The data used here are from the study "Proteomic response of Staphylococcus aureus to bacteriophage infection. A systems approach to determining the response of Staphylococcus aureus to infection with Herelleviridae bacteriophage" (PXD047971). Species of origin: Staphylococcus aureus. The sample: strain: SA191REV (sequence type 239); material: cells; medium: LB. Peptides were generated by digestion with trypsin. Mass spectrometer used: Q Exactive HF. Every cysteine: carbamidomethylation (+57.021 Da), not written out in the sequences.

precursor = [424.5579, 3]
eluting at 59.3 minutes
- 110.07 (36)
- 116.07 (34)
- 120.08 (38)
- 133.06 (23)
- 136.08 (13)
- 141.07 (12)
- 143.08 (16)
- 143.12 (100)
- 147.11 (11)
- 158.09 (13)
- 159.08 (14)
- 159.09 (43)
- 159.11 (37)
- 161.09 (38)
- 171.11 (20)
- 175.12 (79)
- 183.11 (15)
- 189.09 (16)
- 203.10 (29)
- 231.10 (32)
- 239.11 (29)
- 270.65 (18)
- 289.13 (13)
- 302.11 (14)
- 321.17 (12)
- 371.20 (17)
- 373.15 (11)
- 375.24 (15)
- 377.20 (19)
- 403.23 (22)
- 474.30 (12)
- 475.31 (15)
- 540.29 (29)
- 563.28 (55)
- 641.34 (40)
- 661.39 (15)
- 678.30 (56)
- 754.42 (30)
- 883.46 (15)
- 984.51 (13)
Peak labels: 175.12 -> y1; 403.23 -> y3; 540.29 -> y4; 270.65 -> y4++; 641.34 -> y5; 321.17 -> y5++; 754.42 -> y6; 883.46 -> y7; 984.51 -> y8; 189.09 -> b2; 158.09 -> y1-NH3; 161.09 -> a2; 110.07 -> imm H
Sequences that fit:
* TSVTELTHLDR, high, 99%
Calculated monoisotopic mass: 1270.6517 Da; Mass error: +0.1 ppm; Share of listed intensity explained: 34%; Organism: Staphylococcus aureus; Precursor neutral mass: 1270.652 Da; Residues whose order the peaks leave open: T1-S2, L9-D10